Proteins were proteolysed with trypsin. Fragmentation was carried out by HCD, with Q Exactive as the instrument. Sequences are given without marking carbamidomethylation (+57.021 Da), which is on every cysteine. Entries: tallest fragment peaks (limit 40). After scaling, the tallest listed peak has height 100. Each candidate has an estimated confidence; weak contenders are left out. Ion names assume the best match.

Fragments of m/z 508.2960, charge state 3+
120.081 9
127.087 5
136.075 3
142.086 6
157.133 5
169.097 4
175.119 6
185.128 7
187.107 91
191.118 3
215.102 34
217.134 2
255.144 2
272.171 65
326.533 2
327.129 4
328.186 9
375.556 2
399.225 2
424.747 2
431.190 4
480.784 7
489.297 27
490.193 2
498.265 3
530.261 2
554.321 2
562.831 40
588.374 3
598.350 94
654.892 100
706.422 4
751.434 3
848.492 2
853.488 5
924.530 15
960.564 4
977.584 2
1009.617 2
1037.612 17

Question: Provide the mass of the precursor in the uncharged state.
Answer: That works out to 1521.866 Da: (m/z − 1.00728) × 3.

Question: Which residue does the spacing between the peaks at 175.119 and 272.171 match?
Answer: Spacing 97.052 -> proline (P), residue mass 97.053.

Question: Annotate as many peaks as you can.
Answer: 175.119 is y1, 272.171 is y2, 498.265 is y4, 977.584 is y8, 489.297 is y8++, 562.831 is y9++, 598.350 is y10++, 654.892 is y11++, 215.102 is b2, 328.186 is b3, 399.225 is b4, 255.144 is y2-NH3, 960.564 is y8-NH3, 480.784 is y8-NH3++, 554.321 is y9-NH3++, 187.107 is a2, 157.133 is int IA-CO, 185.128 is int IA, 706.422 is int PLLRPE, 120.081 is immonium F

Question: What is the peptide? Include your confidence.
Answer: {"DVIAFPLLRPEPR": "99%"}

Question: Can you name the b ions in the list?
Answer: b2, b3 and b4.